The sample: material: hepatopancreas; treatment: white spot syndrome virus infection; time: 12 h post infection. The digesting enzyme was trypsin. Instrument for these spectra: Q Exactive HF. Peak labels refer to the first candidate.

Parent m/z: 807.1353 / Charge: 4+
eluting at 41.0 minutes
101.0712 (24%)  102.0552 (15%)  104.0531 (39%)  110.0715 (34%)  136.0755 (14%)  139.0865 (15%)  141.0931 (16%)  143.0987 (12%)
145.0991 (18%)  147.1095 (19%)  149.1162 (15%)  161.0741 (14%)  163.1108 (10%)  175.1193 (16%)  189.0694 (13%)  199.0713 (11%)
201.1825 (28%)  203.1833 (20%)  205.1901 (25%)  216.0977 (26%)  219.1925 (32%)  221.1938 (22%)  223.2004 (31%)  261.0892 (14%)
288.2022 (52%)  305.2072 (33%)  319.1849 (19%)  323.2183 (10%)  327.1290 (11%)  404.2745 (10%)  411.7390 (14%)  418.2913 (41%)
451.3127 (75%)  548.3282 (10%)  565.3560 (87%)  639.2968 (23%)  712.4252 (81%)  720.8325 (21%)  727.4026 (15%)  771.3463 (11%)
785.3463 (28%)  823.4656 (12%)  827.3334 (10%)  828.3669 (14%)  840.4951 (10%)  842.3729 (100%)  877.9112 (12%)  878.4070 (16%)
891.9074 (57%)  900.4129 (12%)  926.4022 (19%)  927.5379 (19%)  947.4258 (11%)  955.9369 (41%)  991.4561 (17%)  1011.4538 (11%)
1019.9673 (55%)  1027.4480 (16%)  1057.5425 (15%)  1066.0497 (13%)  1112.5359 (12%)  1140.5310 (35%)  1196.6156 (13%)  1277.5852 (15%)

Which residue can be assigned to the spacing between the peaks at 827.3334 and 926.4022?
A gap of 99.0688 fits valine (V), residue mass 99.0684.

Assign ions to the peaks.
451.3127 = y1 +K[iTRAQ8plex]; 565.3560 = y2 +N; 712.4252 = y3 +F; 840.4951 = y4 +Q; 827.3334 = b6; 926.4022 = b7 +V; 1027.4480 = b8 +T; 1140.5310 = b9 +I; 1277.5852 = b10 +H; 639.2968 = b10²⁺; 720.8325 = b11²⁺ +Y; 785.3463 = b12²⁺ +E; 842.3729 = b13²⁺ +N; 891.9074 = b14²⁺ +V; 955.9369 = b15²⁺ +Q; 991.4561 = b16²⁺ +A; 1019.9673 = b17²⁺ +G; 548.3282 = y2-NH3; 823.4656 = y4-NH3; 947.4258 = b15-NH3²⁺; 1011.4538 = b17-NH3²⁺; 1112.5359 = a9; 161.0741 = internal GM-CO; 189.0694 = internal GM; 216.0977 = internal SQ; 261.0892 = internal ME; 101.0712 = Imm-Q; 102.0552 = Imm-E; 104.0531 = Imm-M; 110.0715 = Imm-H; 136.0755 = Imm-Y

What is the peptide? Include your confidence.
NDRDYYVTIHYENVQAGMESQFNK[iTRAQ8plex] (very high, 99%)

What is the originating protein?
Metalloendopeptidase (C7M84_020533, A0A3R7P5D9), residues 163 to 186.

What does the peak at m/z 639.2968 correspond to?
The signal at m/z 639.2968 corresponds to b10²⁺, namely the first 10 residues (NDRDYYVTIH), charge 2+.

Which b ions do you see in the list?
b6, b7, b8, b9, b10, b11, b12, b13, b14, b15, b16 and b17.